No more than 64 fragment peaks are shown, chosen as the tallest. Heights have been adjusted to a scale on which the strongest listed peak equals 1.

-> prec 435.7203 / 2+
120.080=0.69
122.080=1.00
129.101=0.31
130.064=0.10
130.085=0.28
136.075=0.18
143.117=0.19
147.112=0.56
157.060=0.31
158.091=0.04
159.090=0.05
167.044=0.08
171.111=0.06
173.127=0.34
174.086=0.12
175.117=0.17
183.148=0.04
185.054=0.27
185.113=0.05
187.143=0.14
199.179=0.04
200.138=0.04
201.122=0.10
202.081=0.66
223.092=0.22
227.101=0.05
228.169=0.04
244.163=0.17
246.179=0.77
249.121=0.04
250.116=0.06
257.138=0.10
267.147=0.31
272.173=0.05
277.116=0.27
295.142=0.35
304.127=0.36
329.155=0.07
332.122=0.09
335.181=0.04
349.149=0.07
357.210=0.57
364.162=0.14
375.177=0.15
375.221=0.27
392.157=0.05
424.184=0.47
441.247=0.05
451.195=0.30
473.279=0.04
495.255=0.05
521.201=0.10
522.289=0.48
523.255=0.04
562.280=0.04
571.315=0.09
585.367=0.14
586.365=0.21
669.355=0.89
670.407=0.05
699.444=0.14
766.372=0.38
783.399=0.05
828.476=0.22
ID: SNFFEVK (near certain)
PTMs: none
Molecular formula: C41H59N9O12
Calculated monoisotopic mass: 869.4283 Da
Share of listed intensity explained: 58%
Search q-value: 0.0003
Measured neutral mass: 869.426 Da
Stretches of unproven order: none
Fragment matches:
y5	669.355
y2	246.179
immonium F	120.080
b2	202.081
y3-H2O	357.210
y1	147.112
y4	522.289
FFE internal	424.184
y6-NH3	766.372
FF internal	295.142
FF-CO internal	267.147
y1-H2O	129.101
y1-NH3	130.085
y3	375.221
b2-NH3	185.054
FE internal	277.116
a2	174.086
b3-NH3	332.122
b3	349.149
y6	783.399
FFEV internal	523.255
FE-CO internal	249.121
y5 2+	335.181
y2-H2O	228.169

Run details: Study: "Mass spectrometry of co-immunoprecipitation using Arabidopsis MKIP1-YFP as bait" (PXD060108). The sample was prepared from Arabidopsis thaliana. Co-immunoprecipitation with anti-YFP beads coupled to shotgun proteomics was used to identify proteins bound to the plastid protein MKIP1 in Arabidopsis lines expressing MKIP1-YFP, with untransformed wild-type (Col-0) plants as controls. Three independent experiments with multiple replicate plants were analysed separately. Sample conditions: strain: Col-0; extract: anti-YFP co-immunoprecipitate. The protein sample was treated with trypsin for digestion. Instrument: Q Exactive. Where isotope peaks gave a fragment's charge, it was converted to its singly charged m/z.